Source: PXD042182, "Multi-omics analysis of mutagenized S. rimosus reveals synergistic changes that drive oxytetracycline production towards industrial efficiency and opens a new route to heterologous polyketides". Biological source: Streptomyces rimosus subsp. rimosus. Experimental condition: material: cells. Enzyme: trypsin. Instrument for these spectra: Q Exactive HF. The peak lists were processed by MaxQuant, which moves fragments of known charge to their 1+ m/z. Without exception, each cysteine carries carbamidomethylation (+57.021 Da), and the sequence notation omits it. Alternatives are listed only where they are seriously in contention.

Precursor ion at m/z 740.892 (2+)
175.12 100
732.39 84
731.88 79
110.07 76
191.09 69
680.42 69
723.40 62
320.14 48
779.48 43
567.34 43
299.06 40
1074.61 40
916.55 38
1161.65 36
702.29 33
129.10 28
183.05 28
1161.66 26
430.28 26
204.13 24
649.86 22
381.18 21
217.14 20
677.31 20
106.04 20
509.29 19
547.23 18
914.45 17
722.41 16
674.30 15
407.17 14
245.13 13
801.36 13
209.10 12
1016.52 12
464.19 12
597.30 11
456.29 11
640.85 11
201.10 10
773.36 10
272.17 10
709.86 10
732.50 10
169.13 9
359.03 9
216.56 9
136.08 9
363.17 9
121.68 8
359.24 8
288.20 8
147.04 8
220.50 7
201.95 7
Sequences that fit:
1. [Gln->pyro-Glu]-QAHSGTHVLHAALR: 99%
Modified residues: cyclisation to pyroglutamate on the N-terminus; Molecular formula: C64H101N23O18; Intensity explained: 57%; Bond coverage: 12 of 13; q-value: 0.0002; Source protein: Alanine--tRNA ligase (alaS1, A0ABY3Z1U4); Measured neutral mass: 1479.769 Da; Order not fixed by the main ion series: Q1-A2
Assignments: y1 (175.12), y2 (288.20), y3 (359.24), y4 (430.28), y5 (567.34), y6 (680.42), y7 (779.48), y8 (916.55), y9 2+ (509.29), y10 (1074.61), y11 (1161.65), y12 2+ (649.86), b3 (320.14), b4 (407.17), b5 (464.19), b7 (702.29), b8 (801.36), b9 (914.45), b12 2+ (597.30), y12-H2O 2+ (640.85), b6-H2O (547.23), a7 (674.30), parent-H2O 2+ (731.88), int. AH (209.10), H immonium (110.07)